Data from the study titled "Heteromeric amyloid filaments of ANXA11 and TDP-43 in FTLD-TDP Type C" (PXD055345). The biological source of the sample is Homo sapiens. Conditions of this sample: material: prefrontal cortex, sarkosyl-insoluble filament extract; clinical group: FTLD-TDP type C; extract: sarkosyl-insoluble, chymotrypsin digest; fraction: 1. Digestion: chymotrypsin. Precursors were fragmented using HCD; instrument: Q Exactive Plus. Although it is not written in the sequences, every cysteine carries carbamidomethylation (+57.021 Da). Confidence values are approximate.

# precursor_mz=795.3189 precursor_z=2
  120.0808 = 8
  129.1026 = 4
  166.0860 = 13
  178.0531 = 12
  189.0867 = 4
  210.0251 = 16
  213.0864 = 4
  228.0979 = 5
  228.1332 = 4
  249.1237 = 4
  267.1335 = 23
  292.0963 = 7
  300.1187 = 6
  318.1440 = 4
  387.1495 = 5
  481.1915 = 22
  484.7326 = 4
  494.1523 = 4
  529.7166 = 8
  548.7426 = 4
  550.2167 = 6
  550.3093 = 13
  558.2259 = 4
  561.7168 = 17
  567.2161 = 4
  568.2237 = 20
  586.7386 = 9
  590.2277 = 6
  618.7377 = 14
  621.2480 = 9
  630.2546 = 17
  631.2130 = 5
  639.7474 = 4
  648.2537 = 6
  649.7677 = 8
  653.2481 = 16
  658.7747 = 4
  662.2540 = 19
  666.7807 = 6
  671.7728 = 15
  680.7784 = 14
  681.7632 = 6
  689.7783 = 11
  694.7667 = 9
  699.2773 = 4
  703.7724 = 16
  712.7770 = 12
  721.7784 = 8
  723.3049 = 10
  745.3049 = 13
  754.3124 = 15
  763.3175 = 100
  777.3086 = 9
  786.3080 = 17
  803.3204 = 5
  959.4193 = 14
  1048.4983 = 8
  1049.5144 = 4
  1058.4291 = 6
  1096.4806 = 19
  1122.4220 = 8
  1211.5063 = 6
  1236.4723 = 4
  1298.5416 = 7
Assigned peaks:
m/z 166.0860: y1
m/z 267.1335: y2
m/z 803.3204: y8
m/z 959.4193: y9
m/z 1096.4806: y10
m/z 548.7426: y10^2
m/z 1211.5063: y11
m/z 1298.5416: y12
m/z 649.7677: y12^2
m/z 292.0963: b3
m/z 494.1523: b5
m/z 631.2130: b6
m/z 1122.4220: b10
m/z 561.7168: b10^2
m/z 590.2277: b11^2
m/z 1236.4723: b12
m/z 618.7377: b12^2
m/z 662.2540: b13^2
m/z 712.7770: b14^2
m/z 249.1237: y2-H2O
m/z 228.0979: b3-CH4SO
m/z 567.2161: b6-CH4SO
m/z 1058.4291: b10-CH4SO
m/z 653.2481: b13-H2O^2
m/z 703.7724: b14-H2O^2
m/z 763.3175: prec-CH4SO^2
m/z 786.3080: prec-H2O^2
m/z 120.0808: immonium F
Ranked matches:
* SGM[+15.9949]SDHRYGDGGSTF, very strong
Modifications: oxidation on M3 | Theoretical neutral mass: 1588.6212 Da | Mass error: +1.3 ppm | Share of listed intensity explained: 54% | Backbone bonds with an ion: 10 of 14 | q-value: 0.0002 | Order taken from the database: S1-M3, Y8-D10